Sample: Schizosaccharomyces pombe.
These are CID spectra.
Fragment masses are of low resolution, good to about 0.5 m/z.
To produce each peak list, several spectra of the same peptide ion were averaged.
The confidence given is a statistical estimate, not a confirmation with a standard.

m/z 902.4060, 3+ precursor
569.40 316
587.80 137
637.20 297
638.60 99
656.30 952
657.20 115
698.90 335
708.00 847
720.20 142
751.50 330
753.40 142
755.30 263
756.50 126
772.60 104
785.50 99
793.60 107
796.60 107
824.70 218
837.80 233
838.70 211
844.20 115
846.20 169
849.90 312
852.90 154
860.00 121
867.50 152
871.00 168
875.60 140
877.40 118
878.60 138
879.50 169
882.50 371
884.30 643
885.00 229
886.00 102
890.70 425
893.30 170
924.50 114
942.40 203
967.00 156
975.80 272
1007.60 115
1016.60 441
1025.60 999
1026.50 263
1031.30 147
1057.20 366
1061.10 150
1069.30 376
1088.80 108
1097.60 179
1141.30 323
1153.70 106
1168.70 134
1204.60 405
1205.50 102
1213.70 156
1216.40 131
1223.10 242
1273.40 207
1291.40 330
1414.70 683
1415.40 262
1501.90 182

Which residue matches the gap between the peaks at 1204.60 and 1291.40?
The separation is 86.80, consistent with serine (S) at residue mass 87.03.

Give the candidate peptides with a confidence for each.
DHVSAVM(ox)SVDFSPTGQEFVSGSYDK (confidence 99%)

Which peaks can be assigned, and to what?
1025.60 -> b19^2 | 656.30 -> y6 | 708.00 -> y13^2 | 1414.70 -> y13 | 1016.60 -> b19-H2O^2 | 1204.60 -> b11 | 1069.30 -> b20^2 | 882.50 -> y16^2 | 751.50 -> y14^2 | 1291.40 -> b12 | 1141.30 -> b22^2 | 569.40 -> y5 | 975.80 -> y18^2 or b18^2 | 755.30 -> y7 | 837.80 -> b16^2 | 942.40 -> b9 | 1097.60 -> b21^2 | 1213.70 -> b23-H2O^2 | 1031.30 -> y9 | 1216.40 -> y11 | 657.20 -> y6 13C | 924.50 -> b9-H2O | 1205.50 -> b11 13C

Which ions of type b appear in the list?
b9, b11, b12, b16, b19, b20, b21 and b22.

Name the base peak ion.
That's b19^2 at m/z 1025.60, in other words the first 19 residues (DHVSAVMSVDFSPTGQEFV), charge 2+.